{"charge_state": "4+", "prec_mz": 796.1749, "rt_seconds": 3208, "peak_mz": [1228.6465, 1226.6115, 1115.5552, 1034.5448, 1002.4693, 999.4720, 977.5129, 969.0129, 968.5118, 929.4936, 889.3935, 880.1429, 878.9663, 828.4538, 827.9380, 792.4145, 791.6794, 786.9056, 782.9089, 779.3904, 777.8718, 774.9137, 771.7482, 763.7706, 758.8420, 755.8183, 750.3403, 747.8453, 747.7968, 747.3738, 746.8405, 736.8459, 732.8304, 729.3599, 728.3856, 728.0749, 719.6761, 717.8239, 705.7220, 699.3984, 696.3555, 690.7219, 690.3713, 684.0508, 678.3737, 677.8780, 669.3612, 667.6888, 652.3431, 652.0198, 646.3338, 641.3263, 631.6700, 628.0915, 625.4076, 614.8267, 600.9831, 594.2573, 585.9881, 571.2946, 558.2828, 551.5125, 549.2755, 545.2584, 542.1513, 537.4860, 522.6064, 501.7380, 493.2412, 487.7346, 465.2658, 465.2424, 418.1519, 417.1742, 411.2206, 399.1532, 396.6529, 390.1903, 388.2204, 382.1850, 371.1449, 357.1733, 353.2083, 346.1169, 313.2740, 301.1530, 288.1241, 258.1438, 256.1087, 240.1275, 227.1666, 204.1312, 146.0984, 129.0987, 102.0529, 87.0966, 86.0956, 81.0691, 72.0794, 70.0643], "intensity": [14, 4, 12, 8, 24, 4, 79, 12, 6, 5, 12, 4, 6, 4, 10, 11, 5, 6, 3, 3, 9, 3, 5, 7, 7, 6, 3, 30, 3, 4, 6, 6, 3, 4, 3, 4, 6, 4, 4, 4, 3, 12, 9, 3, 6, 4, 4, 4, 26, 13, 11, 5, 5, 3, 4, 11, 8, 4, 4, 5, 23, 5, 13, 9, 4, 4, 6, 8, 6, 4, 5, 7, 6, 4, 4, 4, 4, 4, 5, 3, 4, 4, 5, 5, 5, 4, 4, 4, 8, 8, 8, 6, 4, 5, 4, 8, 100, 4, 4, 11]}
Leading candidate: SAEEKTEGGILLPTTAQTKPQGGEVVAVGEGK (90%)
Modified residues: none; Precursor error: +6.0 ppm; Intensity explained: 50%; Residues the ladder does not order: S1-E3, E4-K5, T6-G9, P13-T14, K19-E30, G31-K32
Matched peaks: 70.06 imm(P); 72.08 imm(V); 86.10 imm(L/I); 204.13 y2; 258.14 EK internal; 288.12 b3; 301.15 TAQ internal; 399.15 b4-H2O; 501.74 b10++; 545.26 b5; 549.28 b11-H2O++; 558.28 b11++; 585.99 y18+++; 614.83 b12++; 652.02 y20+++; 669.36 y14-NH3++; 677.88 y14++; 678.37 y14++ isotope; 728.39 y15++; 791.68 precursor-H2O++++; 792.41 y16++; 827.94 y17++; 889.39 b9; 968.51 y20-H2O++; 969.01 y20-NH3++; 977.51 y20++; 1002.47 b10; 1115.56 b11; 1228.65 b12

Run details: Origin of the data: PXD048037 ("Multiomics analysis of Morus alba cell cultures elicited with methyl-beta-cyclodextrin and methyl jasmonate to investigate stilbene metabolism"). The biological source of the sample is Morus alba. Conditions of this sample: material: suspension culture cells; extract: total protein, phenol extraction, tryptic digest. Cleavage enzyme: trypsin. Fragmentation was carried out by CID, with 6550 iFunnel Q-TOF LC/MS as the instrument.